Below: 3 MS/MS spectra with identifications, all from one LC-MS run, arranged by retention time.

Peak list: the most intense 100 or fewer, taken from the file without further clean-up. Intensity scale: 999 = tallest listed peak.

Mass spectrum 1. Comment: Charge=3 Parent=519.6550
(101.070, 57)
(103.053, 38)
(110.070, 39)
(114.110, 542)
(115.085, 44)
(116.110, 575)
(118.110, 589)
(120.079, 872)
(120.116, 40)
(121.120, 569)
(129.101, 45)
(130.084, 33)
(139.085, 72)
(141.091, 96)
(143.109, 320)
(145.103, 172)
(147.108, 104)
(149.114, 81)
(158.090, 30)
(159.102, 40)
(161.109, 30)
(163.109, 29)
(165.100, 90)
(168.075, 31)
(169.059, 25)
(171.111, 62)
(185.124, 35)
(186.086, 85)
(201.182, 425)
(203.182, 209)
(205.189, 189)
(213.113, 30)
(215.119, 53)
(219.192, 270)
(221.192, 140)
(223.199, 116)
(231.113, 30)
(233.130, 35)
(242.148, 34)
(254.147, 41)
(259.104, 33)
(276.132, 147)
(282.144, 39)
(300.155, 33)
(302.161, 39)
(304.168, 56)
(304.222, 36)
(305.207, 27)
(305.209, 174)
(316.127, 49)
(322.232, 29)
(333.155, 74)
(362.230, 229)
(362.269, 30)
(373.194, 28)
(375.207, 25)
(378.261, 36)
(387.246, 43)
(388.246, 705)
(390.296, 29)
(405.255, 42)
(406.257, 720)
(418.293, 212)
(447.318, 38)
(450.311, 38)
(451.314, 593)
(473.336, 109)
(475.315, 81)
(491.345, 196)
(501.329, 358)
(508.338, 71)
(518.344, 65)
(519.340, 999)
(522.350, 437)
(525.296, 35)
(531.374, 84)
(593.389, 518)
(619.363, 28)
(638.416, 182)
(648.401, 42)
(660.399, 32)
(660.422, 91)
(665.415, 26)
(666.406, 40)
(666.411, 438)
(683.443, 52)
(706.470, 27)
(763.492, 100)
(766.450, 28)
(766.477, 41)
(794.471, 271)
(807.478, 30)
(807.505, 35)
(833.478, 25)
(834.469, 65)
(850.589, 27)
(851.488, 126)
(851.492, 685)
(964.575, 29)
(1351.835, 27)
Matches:
1. (+304.21)-TIFQGIAAK(+304.21) [confident, 99%]
Explained intensity: 51% | Bonds covered: 7 of 8
Peak labels: Q immonium (101.070) | tag reporter (114.110) | tag reporter (116.110) | tag reporter (118.110) | tag reporter (120.116) | tag reporter (121.120) | int(QG-CO) (158.090) | int(GI) (171.111) | int(QG) (186.086) | int(GIA) (242.148) | int(FQ) (276.132) | cleaved tag (305.209) | int(FQG) (333.155) | a1 (378.261) | b1 (406.257) | y1 (451.314) | a2 (491.345) | b2-H2O (501.329) | y2 (522.350) | y3 (593.389) | a3 (638.416) | b3-H2O (648.401) | b3 (666.411) | y4 (706.470) | y5 (763.492) | b4 (794.471) | b5-H2O (833.478) | b5-NH3 (834.469) | b5 (851.492) | b6 (964.575)

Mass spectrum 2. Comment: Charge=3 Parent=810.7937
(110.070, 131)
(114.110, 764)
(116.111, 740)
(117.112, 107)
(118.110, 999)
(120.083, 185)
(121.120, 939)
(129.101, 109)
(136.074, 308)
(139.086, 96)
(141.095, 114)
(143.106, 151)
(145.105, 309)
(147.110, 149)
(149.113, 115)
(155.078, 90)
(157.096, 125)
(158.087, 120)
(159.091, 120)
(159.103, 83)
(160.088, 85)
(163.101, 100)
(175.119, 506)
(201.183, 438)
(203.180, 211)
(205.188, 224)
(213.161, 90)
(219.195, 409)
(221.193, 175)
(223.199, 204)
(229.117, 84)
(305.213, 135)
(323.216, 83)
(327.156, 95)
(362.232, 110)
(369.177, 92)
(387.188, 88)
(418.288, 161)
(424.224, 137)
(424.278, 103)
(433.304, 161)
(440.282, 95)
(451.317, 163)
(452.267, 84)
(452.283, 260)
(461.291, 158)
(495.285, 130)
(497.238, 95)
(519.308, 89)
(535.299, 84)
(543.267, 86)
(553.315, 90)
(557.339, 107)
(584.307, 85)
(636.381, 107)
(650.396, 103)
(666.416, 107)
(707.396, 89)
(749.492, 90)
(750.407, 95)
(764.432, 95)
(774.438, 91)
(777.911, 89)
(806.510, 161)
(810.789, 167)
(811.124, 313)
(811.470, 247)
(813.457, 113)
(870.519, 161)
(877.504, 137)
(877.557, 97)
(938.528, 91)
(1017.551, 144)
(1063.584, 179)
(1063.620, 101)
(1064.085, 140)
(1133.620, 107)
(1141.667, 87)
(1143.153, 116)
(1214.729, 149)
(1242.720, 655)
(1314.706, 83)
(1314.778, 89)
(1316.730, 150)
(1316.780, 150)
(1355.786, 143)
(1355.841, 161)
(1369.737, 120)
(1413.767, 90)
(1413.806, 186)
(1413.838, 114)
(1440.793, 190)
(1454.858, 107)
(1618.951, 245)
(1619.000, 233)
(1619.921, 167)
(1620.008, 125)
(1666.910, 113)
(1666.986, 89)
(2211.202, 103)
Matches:
1. (+304.21)-GVSSRPEPPSAAILVVYLDR [probable, 90%]
Explained intensity: 38% | Bonds covered: 8 of 19
Peak labels: tag reporter (114.110) | tag reporter (116.111) | tag reporter (117.112) | tag reporter (118.110) | tag reporter (121.120) | Y immonium (136.074) | y1 (175.119) | cleaved tag (305.213) | b1 (362.232) | a2 (433.304) | y13^2+ (707.396) | y6 (764.432) | b5-NH3 (774.438) | parent^3+ (810.789) | parent^3+ isotope (811.124) | b6-H2O (870.519) | y7 (877.504) | b7 (1017.551) | y12 (1316.780) | b11 (1369.737) | y13 (1413.806) | b12 (1440.793) | b14 (1666.910)

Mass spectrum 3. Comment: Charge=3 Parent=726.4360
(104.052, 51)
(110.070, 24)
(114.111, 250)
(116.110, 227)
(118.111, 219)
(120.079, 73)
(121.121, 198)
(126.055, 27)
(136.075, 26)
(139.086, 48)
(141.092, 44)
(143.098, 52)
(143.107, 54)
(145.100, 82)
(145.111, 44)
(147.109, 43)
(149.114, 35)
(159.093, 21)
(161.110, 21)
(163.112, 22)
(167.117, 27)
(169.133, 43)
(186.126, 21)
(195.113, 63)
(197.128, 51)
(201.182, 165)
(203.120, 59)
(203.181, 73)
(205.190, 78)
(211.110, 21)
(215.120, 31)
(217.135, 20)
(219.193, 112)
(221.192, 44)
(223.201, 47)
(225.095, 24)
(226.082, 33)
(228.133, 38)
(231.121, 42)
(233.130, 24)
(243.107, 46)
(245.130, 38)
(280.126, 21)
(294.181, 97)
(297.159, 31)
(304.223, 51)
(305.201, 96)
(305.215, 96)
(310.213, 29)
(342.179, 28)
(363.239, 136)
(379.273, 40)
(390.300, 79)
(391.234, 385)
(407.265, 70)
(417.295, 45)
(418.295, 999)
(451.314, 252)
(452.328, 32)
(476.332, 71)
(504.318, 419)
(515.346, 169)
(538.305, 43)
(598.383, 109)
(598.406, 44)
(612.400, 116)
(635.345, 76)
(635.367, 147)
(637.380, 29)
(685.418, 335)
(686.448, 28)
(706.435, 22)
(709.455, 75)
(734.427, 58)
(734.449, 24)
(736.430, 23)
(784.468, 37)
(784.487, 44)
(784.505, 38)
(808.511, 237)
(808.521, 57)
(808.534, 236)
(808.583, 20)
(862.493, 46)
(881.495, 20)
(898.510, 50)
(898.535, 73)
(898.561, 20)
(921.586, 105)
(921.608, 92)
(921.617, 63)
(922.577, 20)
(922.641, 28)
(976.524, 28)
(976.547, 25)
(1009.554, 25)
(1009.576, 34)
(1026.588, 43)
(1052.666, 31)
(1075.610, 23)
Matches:
1. (+304.21)-IPPPVIMVQNVSFK(+304.21) [confident, 99%]
Explained intensity: 54% | Bonds covered: 12 of 13
Peak labels: M immonium (104.052) | tag reporter (114.111) | tag reporter (116.110) | tag reporter (118.111) | tag reporter (121.121) | int(PPV) (294.181) | int(PVI) (310.213) | int(VQN) (342.179) | a1 (390.300) | int(PPPV) (391.234) | int(PPVI) (407.265) | b1 (418.295) | y1 (451.314) | int(PPPVI) (504.318) | b2 (515.346) | int(PPVIM) (538.305) | y2 (598.383) | b3 (612.400) | y3 (685.418) | b4 (709.455) | y4 (784.487) | b5 (808.521) | y5-NH3 (881.495) | y5 (898.535) | b6 (921.608) | y6-NH3 (1009.554) | y6 (1026.588)

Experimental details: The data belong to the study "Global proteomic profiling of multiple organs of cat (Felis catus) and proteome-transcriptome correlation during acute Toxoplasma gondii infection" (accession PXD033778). Organism of origin: Felis catus. The sample: time: 7 days post-infection. The digest was prepared with trypsin. The instrument used was TripleTOF 5600.